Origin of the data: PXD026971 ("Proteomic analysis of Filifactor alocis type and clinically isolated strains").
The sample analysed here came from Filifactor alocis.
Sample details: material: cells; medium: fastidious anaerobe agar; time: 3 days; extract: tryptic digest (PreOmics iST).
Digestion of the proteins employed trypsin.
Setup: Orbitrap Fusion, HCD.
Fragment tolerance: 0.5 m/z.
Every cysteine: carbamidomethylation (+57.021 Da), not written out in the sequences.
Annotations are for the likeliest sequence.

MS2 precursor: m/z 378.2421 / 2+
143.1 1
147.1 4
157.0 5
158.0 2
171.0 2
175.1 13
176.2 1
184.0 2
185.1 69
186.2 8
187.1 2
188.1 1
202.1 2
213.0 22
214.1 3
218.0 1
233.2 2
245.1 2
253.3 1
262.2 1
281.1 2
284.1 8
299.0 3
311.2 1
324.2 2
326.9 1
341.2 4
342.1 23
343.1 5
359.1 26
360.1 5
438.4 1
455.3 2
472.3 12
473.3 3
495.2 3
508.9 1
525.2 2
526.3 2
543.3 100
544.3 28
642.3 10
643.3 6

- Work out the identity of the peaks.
  175.1 [y1]; 359.1 [y3]; 472.3 [y4]; 543.3 [y5]; 642.3 [y6]; 213.0 [b2]; 284.1 [b3]; 157.0 [y1-H2O]; 341.2 [y3-H2O]; 342.1 [y3-NH3]; 525.2 [y5-H2O]; 526.3 [y5-NH3]; 185.1 [a2]; 360.1 [y3+i]; 473.3 [y4+i]; 544.3 [y5+i]

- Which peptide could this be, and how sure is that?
  LVALPSR
Confidence in the match: 99%

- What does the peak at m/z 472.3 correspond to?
  Identity of m/z 472.3: y4 - the last 4 residues (LPSR), charge 1+.

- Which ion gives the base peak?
  It is y5 at m/z 543.3: the last 5 residues (ALPSR), charge 1+.

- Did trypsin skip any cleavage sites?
  No missed cleavages.